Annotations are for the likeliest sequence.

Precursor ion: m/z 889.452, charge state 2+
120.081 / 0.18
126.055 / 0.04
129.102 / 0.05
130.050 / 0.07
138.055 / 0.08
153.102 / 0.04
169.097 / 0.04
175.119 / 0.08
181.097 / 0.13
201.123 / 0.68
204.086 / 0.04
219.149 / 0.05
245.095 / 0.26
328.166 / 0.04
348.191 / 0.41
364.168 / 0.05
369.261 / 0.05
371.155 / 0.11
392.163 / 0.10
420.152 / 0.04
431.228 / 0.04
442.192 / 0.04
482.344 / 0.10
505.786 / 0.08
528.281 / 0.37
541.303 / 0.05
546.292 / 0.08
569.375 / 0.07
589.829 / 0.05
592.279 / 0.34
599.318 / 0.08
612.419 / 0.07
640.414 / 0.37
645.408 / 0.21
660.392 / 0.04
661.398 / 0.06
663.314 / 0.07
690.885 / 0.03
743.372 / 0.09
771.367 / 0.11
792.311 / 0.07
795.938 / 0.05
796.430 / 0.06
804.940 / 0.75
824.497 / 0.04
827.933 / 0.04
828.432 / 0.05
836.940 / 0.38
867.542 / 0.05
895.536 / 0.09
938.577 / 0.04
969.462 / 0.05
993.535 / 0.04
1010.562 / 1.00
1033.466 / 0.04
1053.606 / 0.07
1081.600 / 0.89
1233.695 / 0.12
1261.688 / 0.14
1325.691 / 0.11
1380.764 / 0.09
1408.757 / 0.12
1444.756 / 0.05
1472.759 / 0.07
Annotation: 120.08 = F immonium, 369.26 = b3, 371.16 = int(PSAD), 392.16 = int(PM(ox)F), 442.19 = int(PSADA), 482.34 = b4, 505.79 = b10^2, 541.30 = b11^2, 569.38 = b5, 589.83 = b12^2, 612.42 = a6, 640.41 = b6, 824.50 = b8, 867.54 = a9, 895.54 = b9, 993.54 = b10-NH3, 1010.56 = b10, 1053.61 = a11, 1081.60 = b11, 1261.69 = b13-CH4SO, 1325.69 = b13, 1408.76 = b14-CH4SO, 1444.76 = a14, 1472.76 = b14
Top hit: RVIISAPSADAPM(ox)FVMG
Confidence in the match: 99%
Modifications: oxidation on M13
Elemental formula: C78H128N20O23S2
Calculated monoisotopic mass: 1776.8903 Da
Termini: one end was not made by the enzyme

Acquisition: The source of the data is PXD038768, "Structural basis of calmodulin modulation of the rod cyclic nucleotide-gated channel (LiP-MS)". Derived from Bos taurus. Sample details: material: rod outer segment membranes. The peptides come from proteins digested with trypsin. Instrument = Orbitrap Exploris 480; fragmentation = HCD.